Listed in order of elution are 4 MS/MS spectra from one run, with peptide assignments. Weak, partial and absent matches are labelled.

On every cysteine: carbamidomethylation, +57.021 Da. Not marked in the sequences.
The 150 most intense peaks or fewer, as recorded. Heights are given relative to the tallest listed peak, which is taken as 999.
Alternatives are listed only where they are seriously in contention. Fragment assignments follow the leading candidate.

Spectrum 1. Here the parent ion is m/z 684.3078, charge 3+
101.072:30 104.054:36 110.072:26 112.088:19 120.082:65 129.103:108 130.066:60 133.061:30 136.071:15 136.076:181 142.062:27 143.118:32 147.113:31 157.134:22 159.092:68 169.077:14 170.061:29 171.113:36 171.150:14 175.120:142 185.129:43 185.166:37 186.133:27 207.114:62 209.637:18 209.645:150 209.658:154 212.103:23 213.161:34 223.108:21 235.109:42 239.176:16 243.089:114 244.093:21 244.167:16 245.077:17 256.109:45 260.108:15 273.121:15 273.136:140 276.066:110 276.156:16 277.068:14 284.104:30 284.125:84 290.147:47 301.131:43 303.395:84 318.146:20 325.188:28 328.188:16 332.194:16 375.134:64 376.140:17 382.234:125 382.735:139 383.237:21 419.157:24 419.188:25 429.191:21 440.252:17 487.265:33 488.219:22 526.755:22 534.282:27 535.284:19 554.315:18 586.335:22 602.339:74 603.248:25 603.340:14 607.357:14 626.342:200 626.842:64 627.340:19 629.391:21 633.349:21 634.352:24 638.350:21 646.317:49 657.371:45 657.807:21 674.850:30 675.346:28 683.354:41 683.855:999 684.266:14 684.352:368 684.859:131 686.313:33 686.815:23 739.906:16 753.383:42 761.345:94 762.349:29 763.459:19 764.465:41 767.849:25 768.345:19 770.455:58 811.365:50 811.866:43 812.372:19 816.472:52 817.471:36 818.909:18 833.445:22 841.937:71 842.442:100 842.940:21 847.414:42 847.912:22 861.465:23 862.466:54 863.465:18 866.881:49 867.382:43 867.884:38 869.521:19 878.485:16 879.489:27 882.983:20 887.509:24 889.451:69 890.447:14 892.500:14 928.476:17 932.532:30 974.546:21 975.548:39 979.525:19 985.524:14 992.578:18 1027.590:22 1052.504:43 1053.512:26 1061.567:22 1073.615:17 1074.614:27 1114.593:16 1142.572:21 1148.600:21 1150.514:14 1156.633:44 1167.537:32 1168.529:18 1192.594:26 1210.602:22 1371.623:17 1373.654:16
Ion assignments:
101.072,Imm-Q
112.088,Imm-R-NH3
120.082,Imm-F
136.076,Imm-Y
159.092,Imm-W
175.120,y1
273.121,y2-NH3
273.136,a2
284.104,b2-NH3
290.147,y2
301.131,b2
419.188,y3
429.191,b3
526.755,y8 2+
646.317,y5
657.807,y10 2+
686.313,y11 2+
686.815,y11 2+ 13C
761.345,y6
762.349,y6 13C
767.849,y12 2+
768.345,y12 2+ 13C
811.365,y13 2+
811.866,y13 2+ 13C
812.372,y13 2+ 13C2
866.881,y14-NH3 2+
867.382,y14-NH3 2+ 13C
867.884,y14-NH3 2+ 13C2
889.451,y7
890.447,y7 13C
1052.504,y8
1053.512,y8 13C
1150.514,y9-NH3
1167.537,y9
1371.623,y11
Putative peptide: NWQSYGFDYKDQVEDR selected as M+1 - 99%

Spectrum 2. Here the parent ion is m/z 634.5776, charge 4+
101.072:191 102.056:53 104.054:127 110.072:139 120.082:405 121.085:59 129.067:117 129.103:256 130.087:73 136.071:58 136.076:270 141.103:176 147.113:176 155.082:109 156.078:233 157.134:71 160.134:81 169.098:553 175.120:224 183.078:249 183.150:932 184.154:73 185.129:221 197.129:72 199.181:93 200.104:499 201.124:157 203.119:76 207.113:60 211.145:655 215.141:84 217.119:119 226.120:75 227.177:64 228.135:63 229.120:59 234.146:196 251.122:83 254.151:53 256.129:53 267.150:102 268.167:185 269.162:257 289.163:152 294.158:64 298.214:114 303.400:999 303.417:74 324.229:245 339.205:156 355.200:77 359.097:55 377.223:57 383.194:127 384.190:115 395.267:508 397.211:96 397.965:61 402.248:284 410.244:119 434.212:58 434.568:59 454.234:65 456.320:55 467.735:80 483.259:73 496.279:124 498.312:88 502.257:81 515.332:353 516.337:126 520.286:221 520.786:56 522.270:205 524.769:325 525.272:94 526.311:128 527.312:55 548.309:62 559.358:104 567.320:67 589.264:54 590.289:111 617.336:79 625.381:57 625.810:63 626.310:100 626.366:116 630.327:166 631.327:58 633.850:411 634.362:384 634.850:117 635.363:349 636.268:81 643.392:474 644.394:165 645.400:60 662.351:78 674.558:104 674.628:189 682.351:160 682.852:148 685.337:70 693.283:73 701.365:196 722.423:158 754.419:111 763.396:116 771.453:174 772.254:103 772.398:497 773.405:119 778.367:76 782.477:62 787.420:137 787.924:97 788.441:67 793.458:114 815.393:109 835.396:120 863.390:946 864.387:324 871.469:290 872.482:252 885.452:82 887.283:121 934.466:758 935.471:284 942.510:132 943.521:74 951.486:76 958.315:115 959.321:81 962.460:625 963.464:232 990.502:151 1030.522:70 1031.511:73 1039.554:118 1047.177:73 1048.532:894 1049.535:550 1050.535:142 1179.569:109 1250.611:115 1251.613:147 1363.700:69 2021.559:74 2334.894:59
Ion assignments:
101.072,a2
102.056,Imm-E
104.054,Imm-M
129.067,b2
129.103,y1-H2O
130.087,y1-NH3
147.113,y1
200.104,b3
217.119,y2-NH3
228.135,internal GLG
234.146,y2
254.151,internal GVP
298.214,internal IIA
324.229,internal PII
395.267,internal PIIA
467.735,y9-NH3 2+
524.769,y10 2+
525.272,y10 2+ 13C
526.311,internal PIIAM
527.312,internal PIIAM 13C
548.309,y5
590.289,y11 2+
625.810,y12 2+
636.268,b7
662.351,y6
682.351,y13 2+
682.852,y13 2+ 13C
693.283,b8
763.396,y7
787.420,y15 2+
787.924,y15 2+ 13C
835.396,a10
863.390,b10
864.387,b10 13C
934.466,a11
935.471,a11 13C
951.486,y9
962.460,b11
963.464,b11 13C
1030.522,y10-H2O
1031.511,y10-NH3
1048.532,y10
1049.535,y10 13C
1050.535,y10 13C2
1179.569,y11
1250.611,y12
1251.613,y12 13C
1363.700,y13
Putative peptide: GAAEGLDGLGVPIIAMPSTTNKGESK plus a sodium ion in place of a proton (+21.982 Da), site not determined - 90%

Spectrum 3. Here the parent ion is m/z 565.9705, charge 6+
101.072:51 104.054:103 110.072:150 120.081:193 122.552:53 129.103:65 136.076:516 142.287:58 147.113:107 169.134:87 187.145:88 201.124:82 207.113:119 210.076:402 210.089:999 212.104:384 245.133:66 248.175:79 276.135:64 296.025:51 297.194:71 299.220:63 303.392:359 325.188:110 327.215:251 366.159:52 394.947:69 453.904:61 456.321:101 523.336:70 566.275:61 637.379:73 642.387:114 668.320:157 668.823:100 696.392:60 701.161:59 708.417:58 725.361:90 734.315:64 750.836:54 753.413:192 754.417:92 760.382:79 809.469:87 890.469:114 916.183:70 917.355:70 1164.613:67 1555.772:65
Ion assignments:
101.072,Imm-Q
104.054,Imm-M
110.072,Imm-H
120.081,Imm-F
129.103,y1-H2O
136.076,Imm-Y
147.113,y1
299.220,a3
325.188,internal PNI
327.215,b3
523.336,b5
637.379,b6
668.320,y12 2+
668.823,y12 2+ 13C
696.392,y6
708.417,b7
753.413,y7
754.417,y7 13C
760.382,y14 2+
809.469,b8
890.469,y8
Putative peptide: GRIPVNATFQTVVPNIYAIGDCIHGPMLAHK selected as M+1 - 85%

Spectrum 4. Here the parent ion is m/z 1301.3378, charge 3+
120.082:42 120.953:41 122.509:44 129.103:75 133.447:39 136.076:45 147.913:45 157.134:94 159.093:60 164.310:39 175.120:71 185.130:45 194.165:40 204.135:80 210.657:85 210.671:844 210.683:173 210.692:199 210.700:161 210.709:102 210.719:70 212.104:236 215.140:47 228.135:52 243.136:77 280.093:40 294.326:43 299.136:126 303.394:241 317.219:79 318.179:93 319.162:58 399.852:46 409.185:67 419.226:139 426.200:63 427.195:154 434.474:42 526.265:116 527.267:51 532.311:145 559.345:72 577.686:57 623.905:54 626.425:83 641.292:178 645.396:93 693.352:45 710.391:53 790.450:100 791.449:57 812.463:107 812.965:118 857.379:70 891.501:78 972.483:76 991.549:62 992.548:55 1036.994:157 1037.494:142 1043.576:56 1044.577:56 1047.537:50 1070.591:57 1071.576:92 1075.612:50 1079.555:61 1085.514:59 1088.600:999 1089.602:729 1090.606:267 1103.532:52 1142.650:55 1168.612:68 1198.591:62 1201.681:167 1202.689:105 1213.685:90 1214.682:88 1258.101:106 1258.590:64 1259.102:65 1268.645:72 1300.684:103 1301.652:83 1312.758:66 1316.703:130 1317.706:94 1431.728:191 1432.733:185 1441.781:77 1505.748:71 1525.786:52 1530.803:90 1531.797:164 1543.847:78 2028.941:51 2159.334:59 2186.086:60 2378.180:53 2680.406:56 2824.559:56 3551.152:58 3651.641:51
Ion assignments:
120.082,Imm-F
129.103,y1-H2O
136.076,Imm-Y
157.134,a2
185.130,b2
204.135,y2
299.136,internal PNS
318.179,y3
419.226,y4
427.195,internal PNSQ
526.265,internal PNSQV
527.267,internal PNSQV 13C
532.311,y5
641.292,internal PNSQVD
645.396,y6
693.352,b7-NH3
710.391,b7
972.483,b9
991.549,y10
992.548,y10 13C
1070.591,y11-H2O
1071.576,y11-NH3
1088.600,y11
1089.602,y11 13C
1090.606,y11 13C2
1201.681,y12
1202.689,y12 13C
1268.645,b12-H2O
1316.703,y13
1317.706,y13 13C
1431.728,y14
1432.733,y14 13C
1530.803,y15
1531.797,y15 13C
Putative peptide: ALPNSQVDFSNILHGEQYLEIVDDLPTSGTLLTNGK selected as M+3 - 80%; or ALPNSQVDFSN[Deamidated]ILHGEQYLEIVDDLPTSGTLLTNGK selected as M+2 - 5%
The extra dalton could be deamidation or an isotope peak.

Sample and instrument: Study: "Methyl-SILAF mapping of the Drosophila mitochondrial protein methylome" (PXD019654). In terms of species, the sample is from Drosophila melanogaster. Protein digestion was performed with trypsin. Spectra were acquired by HCD fragmentation.